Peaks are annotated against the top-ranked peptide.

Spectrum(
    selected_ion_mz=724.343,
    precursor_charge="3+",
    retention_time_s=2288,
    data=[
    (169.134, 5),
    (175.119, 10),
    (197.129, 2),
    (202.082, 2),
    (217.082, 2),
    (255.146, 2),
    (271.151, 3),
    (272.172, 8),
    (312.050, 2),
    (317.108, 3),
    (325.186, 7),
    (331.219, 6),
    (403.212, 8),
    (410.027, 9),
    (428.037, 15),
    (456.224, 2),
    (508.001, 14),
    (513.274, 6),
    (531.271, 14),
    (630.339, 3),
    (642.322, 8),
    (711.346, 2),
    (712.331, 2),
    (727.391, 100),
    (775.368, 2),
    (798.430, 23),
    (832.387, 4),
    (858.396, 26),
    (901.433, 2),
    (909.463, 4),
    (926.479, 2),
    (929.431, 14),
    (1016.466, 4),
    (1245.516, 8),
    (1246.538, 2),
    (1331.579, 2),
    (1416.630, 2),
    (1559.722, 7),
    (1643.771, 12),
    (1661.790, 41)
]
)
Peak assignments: 175.119 y1 +R, 272.172 y2 +P, 403.212 y3 +M, 531.271 y4 +Q, 630.339 y5 +V, 727.391 y6 +P, 798.430 y7 +A, 271.151 b2 +NR, 513.274 b4 +LE, 642.322 b5 +E, 858.396 b7 +SE, 929.431 b8 +A, 1016.466 b9 +S, 255.146 y2-NH3, 909.463 y8-NH3, 711.346 b6-H2O, 712.331 b6-NH3, 901.433 a8, 169.134 int PV-CO, 197.129 int PV, 202.082 int SN, 217.082 int ES, 317.108 int SND, 325.186 int PVQ, 456.224 int PVQM
Leading candidate: NRLEESEASNDQAPVQMPR, 0.99
PTMs: none | Formula: C87H143N29O34S | Calculated mass: 2170.0073 Da | Residues whose order the peaks leave open: N1-R2, L3-E4, S6-E7, N10-Q12

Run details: Enzyme: trypsin.